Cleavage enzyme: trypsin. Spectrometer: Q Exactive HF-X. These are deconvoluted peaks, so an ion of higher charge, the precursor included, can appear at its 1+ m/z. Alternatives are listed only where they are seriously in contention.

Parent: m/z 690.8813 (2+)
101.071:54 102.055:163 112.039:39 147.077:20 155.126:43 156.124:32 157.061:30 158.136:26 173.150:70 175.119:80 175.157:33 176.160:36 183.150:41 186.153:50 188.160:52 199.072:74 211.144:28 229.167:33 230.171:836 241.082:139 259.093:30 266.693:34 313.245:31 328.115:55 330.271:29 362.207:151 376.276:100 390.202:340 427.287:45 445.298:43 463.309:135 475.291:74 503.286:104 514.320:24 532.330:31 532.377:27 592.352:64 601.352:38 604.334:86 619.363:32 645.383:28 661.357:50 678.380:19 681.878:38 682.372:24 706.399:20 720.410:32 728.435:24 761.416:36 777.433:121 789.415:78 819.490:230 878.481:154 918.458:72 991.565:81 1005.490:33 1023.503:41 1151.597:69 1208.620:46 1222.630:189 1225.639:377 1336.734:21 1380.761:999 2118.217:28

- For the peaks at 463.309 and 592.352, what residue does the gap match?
  The step is 129.043; glutamate (E) has residue mass 129.043 and matches it.

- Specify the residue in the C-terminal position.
  Lysine, K.

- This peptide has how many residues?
  8 amino acid residues.

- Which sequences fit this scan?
  (+229.16)-C(+57.02)ITGQESK(+229.16) (99%)

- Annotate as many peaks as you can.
  101.07 immonium Q; 102.06 immonium E; 230.17 intact tag; 362.21 a1; 376.28 y1; 390.20 b1; 445.30 y2-H2O; 463.31 y2; 475.29 a2; 503.29 b2; 592.35 y3; 604.33 b3; 661.36 b4; 681.88 parent-H2O++; 682.37 parent-NH3++; 720.41 y4; 761.42 a5; 777.43 y5; 789.42 b5; 878.48 y6; 918.46 b6; 991.57 y7; 1005.49 b7; 1380.76 parent

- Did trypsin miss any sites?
  No, none.